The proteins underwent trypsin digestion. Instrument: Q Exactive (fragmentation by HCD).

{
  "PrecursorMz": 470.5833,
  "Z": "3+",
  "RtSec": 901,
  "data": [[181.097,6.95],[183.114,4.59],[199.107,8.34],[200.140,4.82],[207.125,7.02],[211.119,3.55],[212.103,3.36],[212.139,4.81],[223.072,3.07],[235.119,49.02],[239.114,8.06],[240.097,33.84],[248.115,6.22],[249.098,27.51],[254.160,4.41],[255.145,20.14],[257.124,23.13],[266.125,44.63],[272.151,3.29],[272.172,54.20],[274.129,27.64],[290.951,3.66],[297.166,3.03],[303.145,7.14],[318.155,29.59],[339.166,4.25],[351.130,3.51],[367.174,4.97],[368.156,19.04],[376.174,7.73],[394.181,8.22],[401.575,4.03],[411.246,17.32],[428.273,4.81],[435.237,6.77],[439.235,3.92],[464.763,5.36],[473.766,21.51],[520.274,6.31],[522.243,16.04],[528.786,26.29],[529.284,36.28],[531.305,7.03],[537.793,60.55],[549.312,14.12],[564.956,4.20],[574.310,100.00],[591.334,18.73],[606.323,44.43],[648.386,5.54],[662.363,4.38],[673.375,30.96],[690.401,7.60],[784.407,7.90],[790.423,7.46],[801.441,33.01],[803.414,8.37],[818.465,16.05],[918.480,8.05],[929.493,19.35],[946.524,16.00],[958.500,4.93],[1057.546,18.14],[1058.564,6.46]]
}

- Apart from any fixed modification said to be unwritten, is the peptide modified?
  No, none to report.

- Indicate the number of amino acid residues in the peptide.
  Peptide length = 11 residues.

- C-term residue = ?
  Arginine, i.e. R.

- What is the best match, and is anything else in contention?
  TPHQQQVYRPR, near certain

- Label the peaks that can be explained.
  - 574.310: y4-NH3
- 537.793: y8^2+
- 272.172: y2
- 235.119: internal PH
- 266.125: internal HQ
- 606.323: y9^2+
- 529.284: y8-NH3^2+
- 801.441: y6-NH3
- 673.375: y5-NH3
- 318.155: b3-H2O
- 257.124: internal QQ
- 473.766: y7^2+
- 255.145: y2-NH3
- 929.493: y7-NH3
- 591.334: y4
- 1057.546: y8-NH3
- 411.246: y3-NH3
- 818.465: y6
- 522.243: internal HQQQ
- 946.524: y7
- 199.107: b2
- 394.181: internal HQQ
- 690.401: y5
- 207.125: internal PH-CO
- 181.097: b2-H2O
- 428.273: y3
- 254.160: y2-H2O

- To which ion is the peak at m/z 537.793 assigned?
  You are looking at y8^2+ at m/z 537.793, which corresponds to the last 8 residues (QQQVYRPR), charge 2+.